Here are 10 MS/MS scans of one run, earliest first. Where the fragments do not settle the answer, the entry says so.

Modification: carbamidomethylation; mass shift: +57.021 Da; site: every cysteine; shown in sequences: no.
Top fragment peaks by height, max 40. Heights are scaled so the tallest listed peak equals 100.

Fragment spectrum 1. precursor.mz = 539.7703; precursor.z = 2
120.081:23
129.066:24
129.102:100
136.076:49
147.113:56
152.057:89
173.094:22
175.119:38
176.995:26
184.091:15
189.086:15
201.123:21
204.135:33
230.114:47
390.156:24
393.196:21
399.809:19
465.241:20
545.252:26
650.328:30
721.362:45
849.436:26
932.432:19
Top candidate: GATQAGQNFGK (95%)
Matched intensity: 56% | Measured neutral mass: 1077.526 Da | Order taken from the database: G1-A2, G6-Q7, N8-F9
Ions assigned: 147.11 (y1+), 204.14 (y2+), 465.24 (y4+), 650.33 (y6+), 721.36 (y7+), 849.44 (y8+), 129.07 (b2+), 230.11 (b3+), 932.43 (b10+), 129.10 (y1-H2O+), 173.09 (int(AT)), 120.08 (Imm-F)

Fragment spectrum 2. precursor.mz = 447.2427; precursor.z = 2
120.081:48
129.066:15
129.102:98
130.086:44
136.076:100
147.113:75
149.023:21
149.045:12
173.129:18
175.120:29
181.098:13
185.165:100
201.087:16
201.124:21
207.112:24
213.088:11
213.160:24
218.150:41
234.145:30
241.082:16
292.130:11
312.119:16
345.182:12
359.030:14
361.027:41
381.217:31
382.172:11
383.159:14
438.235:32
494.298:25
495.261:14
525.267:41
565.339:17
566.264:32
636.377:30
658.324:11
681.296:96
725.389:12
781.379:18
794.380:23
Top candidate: no confident match
Measured neutral mass: 892.471 Da

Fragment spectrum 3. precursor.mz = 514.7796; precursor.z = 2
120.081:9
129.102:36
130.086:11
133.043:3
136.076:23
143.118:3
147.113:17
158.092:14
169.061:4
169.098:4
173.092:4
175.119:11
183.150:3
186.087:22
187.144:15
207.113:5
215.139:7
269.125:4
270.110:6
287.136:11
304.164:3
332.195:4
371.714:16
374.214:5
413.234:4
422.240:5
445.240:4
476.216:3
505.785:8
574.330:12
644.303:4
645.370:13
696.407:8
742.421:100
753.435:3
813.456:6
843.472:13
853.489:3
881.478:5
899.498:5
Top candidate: none found
Measured neutral mass: 1027.545 Da

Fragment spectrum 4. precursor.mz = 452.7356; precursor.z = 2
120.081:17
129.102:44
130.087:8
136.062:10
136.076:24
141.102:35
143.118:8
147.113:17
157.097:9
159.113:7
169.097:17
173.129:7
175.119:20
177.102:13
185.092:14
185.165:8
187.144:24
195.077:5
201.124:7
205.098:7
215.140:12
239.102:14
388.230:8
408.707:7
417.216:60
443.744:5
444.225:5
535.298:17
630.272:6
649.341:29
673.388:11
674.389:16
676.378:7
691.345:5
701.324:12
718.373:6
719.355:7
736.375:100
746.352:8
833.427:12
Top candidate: APSNFNVR (98%)
Matched intensity: 54% | Measured neutral mass: 903.457 Da | Order taken from the database: N6-V7
Ions assigned: 175.12 (y1+), 388.23 (y3+), 535.30 (y4+), 649.34 (y5+), 736.38 (y6+), 833.43 (y7+), 417.22 (y7++), 169.10 (b2+), 408.71 (y7-NH3++), 141.10 (a2+), 444.23 (precursor-NH3++), 157.10 (int(PS-CO)), 185.09 (int(PS)), 120.08 (Imm-F)

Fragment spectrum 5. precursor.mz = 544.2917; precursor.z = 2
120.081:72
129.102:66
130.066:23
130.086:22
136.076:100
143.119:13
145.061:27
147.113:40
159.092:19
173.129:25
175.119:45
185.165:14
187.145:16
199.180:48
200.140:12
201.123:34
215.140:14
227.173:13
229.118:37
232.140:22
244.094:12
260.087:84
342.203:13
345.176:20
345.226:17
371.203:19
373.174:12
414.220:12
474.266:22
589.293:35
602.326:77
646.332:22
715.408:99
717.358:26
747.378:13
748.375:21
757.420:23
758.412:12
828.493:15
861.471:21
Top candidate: SGDILQEAVR (99%)
Matched intensity: 35% | Measured neutral mass: 1086.569 Da | Order taken from the database: S1-G2, A8-V9
Ions assigned: 175.12 (y1+), 345.23 (y3+), 474.27 (y4+), 602.33 (y5+), 715.41 (y6+), 828.49 (y7+), 145.06 (b2+), 260.09 (b3+), 373.17 (b4+), 345.18 (a4+), 342.20 (int(DIL))

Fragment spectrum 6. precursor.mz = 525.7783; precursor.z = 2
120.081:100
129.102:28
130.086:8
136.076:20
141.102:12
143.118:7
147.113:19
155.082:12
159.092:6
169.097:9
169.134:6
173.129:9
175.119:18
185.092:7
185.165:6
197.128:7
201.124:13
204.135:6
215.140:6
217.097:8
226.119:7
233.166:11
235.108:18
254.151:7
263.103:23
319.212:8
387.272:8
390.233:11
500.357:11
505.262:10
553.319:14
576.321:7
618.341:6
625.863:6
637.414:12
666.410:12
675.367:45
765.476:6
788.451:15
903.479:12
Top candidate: none found
Measured neutral mass: 1049.542 Da

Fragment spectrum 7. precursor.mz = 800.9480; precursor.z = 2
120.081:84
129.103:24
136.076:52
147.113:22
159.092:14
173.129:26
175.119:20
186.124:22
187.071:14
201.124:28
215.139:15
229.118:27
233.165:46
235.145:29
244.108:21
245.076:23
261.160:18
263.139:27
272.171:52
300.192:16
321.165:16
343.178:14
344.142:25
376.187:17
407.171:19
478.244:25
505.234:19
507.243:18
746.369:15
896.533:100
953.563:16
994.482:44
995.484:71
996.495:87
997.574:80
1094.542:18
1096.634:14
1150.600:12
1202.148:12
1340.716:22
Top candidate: FIDEVTPVNVQAIR (80%)
Measured neutral mass: 1599.881 Da
Ions assigned: 175.12 (y1+), 896.53 (y8+), 997.57 (y9+), 1340.72 (y12+), 261.16 (b2+), 376.19 (b3+), 505.23 (b4+), 233.17 (a2+), 344.14 (int(DEV)), 120.08 (Imm-F)

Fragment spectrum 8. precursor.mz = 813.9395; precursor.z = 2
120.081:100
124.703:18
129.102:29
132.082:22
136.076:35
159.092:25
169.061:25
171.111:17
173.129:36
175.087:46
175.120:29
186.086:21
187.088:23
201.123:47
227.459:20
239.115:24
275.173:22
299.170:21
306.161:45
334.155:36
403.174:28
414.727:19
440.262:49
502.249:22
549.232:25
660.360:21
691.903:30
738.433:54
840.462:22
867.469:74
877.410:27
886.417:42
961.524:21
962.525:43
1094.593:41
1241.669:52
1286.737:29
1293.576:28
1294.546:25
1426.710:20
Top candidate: SLGQFNLEGIQPAPR (95%)
Matched intensity: 45% | Measured neutral mass: 1625.864 Da | Order taken from the database: S1-L2, G3-Q4, N6-L7, G9-Q11, P12-P14
Ions assigned: 175.12 (y1+), 440.26 (y4+), 738.43 (y7+), 867.47 (y8+), 1094.59 (y10+), 1241.67 (y11+), 201.12 (b2+), 962.53 (y9-H2O+), 173.13 (a2+), 171.11 (int(LG)), 186.09 (int(GQ)), 299.17 (int(LGQ)), 120.08 (Imm-F)

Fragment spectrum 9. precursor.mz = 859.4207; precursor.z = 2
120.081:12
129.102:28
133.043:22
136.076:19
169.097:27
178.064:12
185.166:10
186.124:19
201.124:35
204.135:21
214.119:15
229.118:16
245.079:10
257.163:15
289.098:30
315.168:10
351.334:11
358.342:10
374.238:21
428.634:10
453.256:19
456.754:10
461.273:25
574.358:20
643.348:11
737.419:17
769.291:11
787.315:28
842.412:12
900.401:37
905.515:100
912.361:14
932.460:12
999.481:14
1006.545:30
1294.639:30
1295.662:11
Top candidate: no peptide assigned
Measured neutral mass: 1716.827 Da

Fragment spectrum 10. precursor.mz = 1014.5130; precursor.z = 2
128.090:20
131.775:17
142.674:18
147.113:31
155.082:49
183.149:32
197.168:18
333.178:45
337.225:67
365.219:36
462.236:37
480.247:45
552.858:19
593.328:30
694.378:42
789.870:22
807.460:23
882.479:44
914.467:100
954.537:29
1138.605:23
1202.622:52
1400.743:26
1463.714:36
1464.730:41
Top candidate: EAPGPINFTM(ox)FLTLFGEK (99%)
Matched intensity: 71% | Measured neutral mass: 2027.011 Da | Order taken from the database: E1-A2, P3-I6, N7-F8, T9-M10, G16-E17
Ions assigned: 147.11 (y1+), 333.18 (y3+), 480.25 (y4+), 593.33 (y5+), 694.38 (y6+), 807.46 (y7+), 954.54 (y8+), 1202.62 (y10+), 1463.71 (y12+), 914.47 (y16++), 462.24 (y4-H2O+), 882.48 (y16-CH4SO++), 155.08 (int(PG)), 365.22 (int(PGPI)), 1464.73 (y12+ 13C)

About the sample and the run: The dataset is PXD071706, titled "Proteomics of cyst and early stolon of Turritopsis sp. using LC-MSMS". Experimental condition: organism: Turritopsis sp; material: cyst; treatment: mechanical injury. Enzyme used for proteolysis: trypsin. MS/MS on LTQ Orbitrap, fragmentation by HCD.